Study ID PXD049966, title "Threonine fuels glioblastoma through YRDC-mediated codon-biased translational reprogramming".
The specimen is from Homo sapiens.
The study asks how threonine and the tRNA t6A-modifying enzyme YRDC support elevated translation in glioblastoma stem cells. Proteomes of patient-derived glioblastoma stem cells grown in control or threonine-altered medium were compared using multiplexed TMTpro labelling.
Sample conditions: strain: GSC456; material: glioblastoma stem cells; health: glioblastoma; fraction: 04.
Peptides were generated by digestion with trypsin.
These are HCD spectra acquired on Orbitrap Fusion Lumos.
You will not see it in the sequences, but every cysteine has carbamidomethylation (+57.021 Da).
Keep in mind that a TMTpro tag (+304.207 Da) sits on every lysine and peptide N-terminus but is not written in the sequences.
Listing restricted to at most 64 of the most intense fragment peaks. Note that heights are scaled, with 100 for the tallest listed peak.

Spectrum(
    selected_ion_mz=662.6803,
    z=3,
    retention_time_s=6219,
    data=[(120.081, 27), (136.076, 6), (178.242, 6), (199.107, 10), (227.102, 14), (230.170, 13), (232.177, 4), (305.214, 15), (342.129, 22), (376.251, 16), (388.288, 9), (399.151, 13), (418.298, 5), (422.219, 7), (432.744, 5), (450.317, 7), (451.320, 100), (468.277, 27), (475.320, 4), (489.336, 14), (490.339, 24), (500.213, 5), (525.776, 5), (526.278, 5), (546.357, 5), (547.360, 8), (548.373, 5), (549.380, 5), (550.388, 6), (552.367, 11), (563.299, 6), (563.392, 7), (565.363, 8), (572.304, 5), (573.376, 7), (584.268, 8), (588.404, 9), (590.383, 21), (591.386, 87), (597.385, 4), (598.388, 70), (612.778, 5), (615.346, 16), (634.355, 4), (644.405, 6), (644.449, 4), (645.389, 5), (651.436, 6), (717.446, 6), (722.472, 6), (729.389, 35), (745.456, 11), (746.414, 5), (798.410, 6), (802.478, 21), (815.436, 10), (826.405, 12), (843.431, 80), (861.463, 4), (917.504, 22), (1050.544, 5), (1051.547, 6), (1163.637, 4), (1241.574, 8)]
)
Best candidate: YFNNPEDGFFK
Probability: 99%
Mods: only the fixed ones
Theoretical neutral mass: 1985.0180 Da
Precursor error: +0.5 ppm
Backbone bonds with an ion: 9 of 10
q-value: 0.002
Taxon: Homo sapiens
Neutral mass: 1985.019 Da
Specificity: one end was not made by the enzyme
Residues the ladder does not order: P5-E6
Explained peaks: 120.081 = imm F; 136.076 = imm Y; 199.107 = int PE-CO; 227.102 = int PE; 305.214 = tag ion; 342.129 = int PED; 399.151 = int PEDG; 451.320 = y1; 468.277 = b1; 563.299 = y7-H2O²⁺; 572.304 = y7²⁺; 598.388 = y2; 615.346 = b2; 729.389 = b3; 745.456 = y3; 802.478 = y4; 815.436 = a4; 826.405 = b4-NH3; 843.431 = b4; 917.504 = y5; 1241.574 = b8